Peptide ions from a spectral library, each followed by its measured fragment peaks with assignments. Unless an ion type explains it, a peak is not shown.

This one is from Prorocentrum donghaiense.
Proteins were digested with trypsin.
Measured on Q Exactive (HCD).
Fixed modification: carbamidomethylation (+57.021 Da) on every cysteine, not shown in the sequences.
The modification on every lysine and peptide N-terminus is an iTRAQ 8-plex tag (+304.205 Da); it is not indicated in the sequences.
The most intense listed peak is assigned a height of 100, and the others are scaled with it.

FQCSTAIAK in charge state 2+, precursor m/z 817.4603
305.211 41 intact tag
424.287 43 a1
451.314 91 y1
452.280 100 b1
522.355 86 y2
580.334 40 b2
635.438 35 y3
894.564 27 y6
999.483 38 b6
1112.577 31 b7
Confidence: 0.99

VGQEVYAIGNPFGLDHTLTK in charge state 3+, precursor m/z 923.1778
110.071 80 Imm-H
136.076 70 Imm-Y
186.087 14 int(GQ)
217.133 25 int(PF-28)
239.113 11 int(HT)
245.128 15 int(PF)
285.156 11 int(IGN)
302.149 22 int(PFG)
305.208 31 intact tag
315.129 14 int(GQE)
376.283 16 a1
404.276 100 b1
414.198 10 int(GQEV)
443.271 10 y5-18(2+)
451.313 51 y1
452.278 10 y5(2+)
461.298 21 b2
530.256 17 int(PFGLD)
552.362 48 y2
589.356 30 b3
665.447 34 y3
690.405 11 a4
716.903 23 y10(2+)
718.398 80 b4
766.494 40 y4
789.469 10 a5
817.466 76 b5
885.527 8 y5-18
903.548 30 y5
980.527 53 b6
1018.573 18 y6
1051.568 73 b7
1164.651 25 b8
1188.689 15 y8
1221.674 16 b9
1335.725 33 b10
1432.811 15 y10
Confidence: 0.99

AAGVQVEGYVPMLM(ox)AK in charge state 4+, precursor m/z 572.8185
101.071 27 Imm-Q
102.055 14 Imm-E
104.053 12 Imm-M
129.102 10 int(GV-28)
136.076 91 Imm-Y
157.097 7 int(GV)
187.071 10 int(EG)
193.097 13 int(GY-28)
201.106 21 int(PM-28)
221.093 9 int(GY)
228.135 8 int(VQ)
229.100 24 int(PM)
286.139 7 int(VEG)
305.209 24 intact tag
342.184 9 int(PML)
350.135 10 int(EGY)
376.246 40 b1
447.284 24 b2
451.315 66 y1
504.305 100 b3
505.788 16 y6(2+)
522.353 38 y2
575.379 13 a4
603.375 38 b4
605.389 16 y3-64
669.386 12 y3
718.474 8 y4-64
731.432 43 b5
946.562 13 y6-64
1010.559 12 y6
1016.558 9 b8
Confidence: 0.95

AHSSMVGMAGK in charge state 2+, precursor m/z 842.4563
110.071 31 Imm-H
225.097 5 int(HS)
305.208 24 intact tag
348.252 14 a1
376.246 100 b1
409.709 6 b5(2+)
451.314 17 y1
459.245 4 b6(2+)
485.310 28 a2
487.753 18 b7(2+)
508.333 23 y2
513.304 35 b2
579.375 21 y3
582.327 5 b3-18
600.337 17 b3
669.355 15 b4-18
687.368 14 b4
767.430 37 y5
790.409 6 a5
800.397 13 b5-18
818.414 23 b5
866.499 11 y6
889.482 5 a6
917.475 20 b6
974.500 13 b7
997.535 4 y7
1105.543 14 b8
1171.599 15 y9
1176.580 6 b9
1308.653 15 y10
Confidence: 0.99